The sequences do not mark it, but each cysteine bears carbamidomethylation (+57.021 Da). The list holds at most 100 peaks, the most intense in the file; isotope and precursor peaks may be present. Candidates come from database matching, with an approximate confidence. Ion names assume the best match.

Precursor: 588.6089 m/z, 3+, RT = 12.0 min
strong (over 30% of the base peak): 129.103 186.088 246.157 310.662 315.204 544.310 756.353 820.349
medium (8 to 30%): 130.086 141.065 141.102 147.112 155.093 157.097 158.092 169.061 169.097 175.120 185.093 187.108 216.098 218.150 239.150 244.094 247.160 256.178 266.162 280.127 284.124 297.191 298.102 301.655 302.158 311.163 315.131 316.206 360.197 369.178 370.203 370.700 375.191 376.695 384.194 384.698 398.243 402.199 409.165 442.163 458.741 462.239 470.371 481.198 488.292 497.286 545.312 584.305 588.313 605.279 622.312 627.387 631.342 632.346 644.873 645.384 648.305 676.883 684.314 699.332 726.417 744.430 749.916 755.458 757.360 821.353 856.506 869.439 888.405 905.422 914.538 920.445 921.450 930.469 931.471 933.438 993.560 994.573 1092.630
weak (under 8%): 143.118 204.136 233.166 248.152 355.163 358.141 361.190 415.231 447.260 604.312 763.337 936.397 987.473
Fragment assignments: y1-H2O 129.10, y1-NH3 130.09, y1 147.11, y2 218.15, internal GDA 244.09, b2-H2O 248.15, b2 266.16, y3-H2O 297.19, y3 315.20, y3 M+1 316.21, y4-CH4SO 398.24, y4 462.24, y6-CH4SO 584.31, y6 648.31, b6 684.31, y7-CH4SO 699.33, y8-CH4SO 756.35, y8-CH4SO M+1 757.36, y7 763.34, y8 820.35, y8 M+1 821.35, y9-CH4SO 869.44, y9 933.44
Peptide call: HKPSSM[+15.9949]FLGDADM[+15.9949]PAK (prob. 99%)
Error: +1.7 ppm
Intensity explained: 33%
Cleavages seen: 10 of 15
Measured neutral mass: 1762.805 Da
Likely co-fragmented peptide: ANEVM[+15.9949]LVHTQGRVPAK, 3+, precursor 589.32. Ions: b2 186.09, b3 315.13, y7 755.46, y8 856.51, y9 993.56, y10 1092.63

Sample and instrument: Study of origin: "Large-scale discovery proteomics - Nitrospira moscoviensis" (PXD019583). Sampled organism(s): Nitrospira moscoviensis. Proteins were cut into peptides with trypsin. The measurements were made on Q Exactive.